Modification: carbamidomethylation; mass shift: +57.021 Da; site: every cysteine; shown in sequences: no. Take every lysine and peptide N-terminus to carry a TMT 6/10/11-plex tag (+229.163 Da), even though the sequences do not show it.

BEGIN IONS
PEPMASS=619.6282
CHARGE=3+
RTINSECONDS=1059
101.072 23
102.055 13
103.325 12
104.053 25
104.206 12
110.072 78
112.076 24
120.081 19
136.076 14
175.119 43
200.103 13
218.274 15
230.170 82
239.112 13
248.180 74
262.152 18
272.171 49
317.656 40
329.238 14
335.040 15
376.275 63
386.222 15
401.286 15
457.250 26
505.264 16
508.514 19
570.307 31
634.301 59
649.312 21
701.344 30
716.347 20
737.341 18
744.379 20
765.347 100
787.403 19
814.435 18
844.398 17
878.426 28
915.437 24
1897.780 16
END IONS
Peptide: M(+15.99)QEMIAQMQAQM(+15.99)R
Confidence in the match: 90%
Also possible: M(+15.99)QEMIAQM(+15.99)QAQMR (prob. 5%)
Positional isomers that this scan does not fully resolve.
PTMs: oxidation on M1 and oxidation on M12
Formula: C71[13C]4H130N21[15N]O24S4
Precursor mass error: +0.6 ppm
Organism: Gallus gallus
Neutral mass: 1855.863 Da
Fragment ions (best match): 175.119 -> y1 | 649.312 -> y5 | 505.264 -> b2 | 634.301 -> b3 | 765.347 -> b4 | 878.426 -> b5 | 457.250 -> y4-CH4SO | 716.347 -> y6-CH4SO | 570.307 -> b3-CH4SO | 701.344 -> b4-CH4SO | 814.435 -> b5-CH4SO | 101.072 -> immonium Q | 102.055 -> immonium E | 104.053 -> immonium M | 230.170 -> whole tag

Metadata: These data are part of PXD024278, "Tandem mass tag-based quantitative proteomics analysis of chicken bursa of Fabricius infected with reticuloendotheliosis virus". organism=Gallus gallus. Sample details: strain: specific-pathogen-free chicken; material: bursa of Fabricius; fraction: 8. The protein sample was treated with trypsin for digestion. Measured on Q Exactive Plus (HCD).